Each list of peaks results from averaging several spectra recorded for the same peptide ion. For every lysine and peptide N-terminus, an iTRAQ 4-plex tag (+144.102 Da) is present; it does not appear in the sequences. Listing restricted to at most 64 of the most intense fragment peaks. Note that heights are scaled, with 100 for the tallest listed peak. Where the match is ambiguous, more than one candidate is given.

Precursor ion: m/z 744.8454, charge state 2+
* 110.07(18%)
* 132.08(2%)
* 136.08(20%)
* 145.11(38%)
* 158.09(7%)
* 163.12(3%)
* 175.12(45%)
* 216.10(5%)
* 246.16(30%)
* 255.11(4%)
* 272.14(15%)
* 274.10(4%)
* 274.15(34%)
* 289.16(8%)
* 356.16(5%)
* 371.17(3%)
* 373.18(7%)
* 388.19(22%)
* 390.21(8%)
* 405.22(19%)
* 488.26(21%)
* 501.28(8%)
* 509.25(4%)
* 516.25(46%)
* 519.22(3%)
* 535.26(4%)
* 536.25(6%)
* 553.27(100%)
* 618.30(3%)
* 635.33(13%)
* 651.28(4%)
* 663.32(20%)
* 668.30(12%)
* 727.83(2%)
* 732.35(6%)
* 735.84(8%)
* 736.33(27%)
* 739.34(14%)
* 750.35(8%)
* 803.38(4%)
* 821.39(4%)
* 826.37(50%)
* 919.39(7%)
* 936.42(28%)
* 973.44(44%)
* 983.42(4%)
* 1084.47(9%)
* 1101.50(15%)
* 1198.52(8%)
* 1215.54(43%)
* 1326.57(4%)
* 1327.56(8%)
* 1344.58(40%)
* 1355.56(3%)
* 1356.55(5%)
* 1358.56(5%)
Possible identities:
* ENQFSADYTNR (prob. 99%)
Mods: only the fixed ones; Matched intensity: 84%; Cleavages seen: 10 of 10; Residues whose order the peaks leave open: none
Peak annotations: y1 (175.12) | y2 (289.16) | y3 (390.21) | y4 (553.27) | y5 (668.30) | y6 (739.34) | y7 (826.37) | y8 (973.44) | y9 (1101.50) | y10 (1215.54) | b1 (274.15) | b2 (388.19) | b3 (516.25) | b4 (663.32) | b5 (750.35) | b6 (821.39) | b7 (936.42) | y1-NH3 (158.09) | y2-NH3 (272.14) | y3-NH3 (373.18) | y4-H2O (535.26) | y4-NH3 (536.25) | y5-NH3 (651.28) | y9-NH3 (1084.47) | y10-NH3 (1198.52) | b2-NH3 (371.17) | b5-H2O (732.35) | b6-H2O (803.38) | b7-NH3 (919.39) | a1 (246.16) | a3 (488.26) | a4 (635.33) | p-H2O²⁺ (735.84) | p-NH3²⁺ (736.33) | internal TN (216.10) | internal SAD (274.10) | imm. Y (136.08) | cleaved tag (145.11)

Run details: The biological material was derived from Plasmodium falciparum. Fragmentation used: HCD.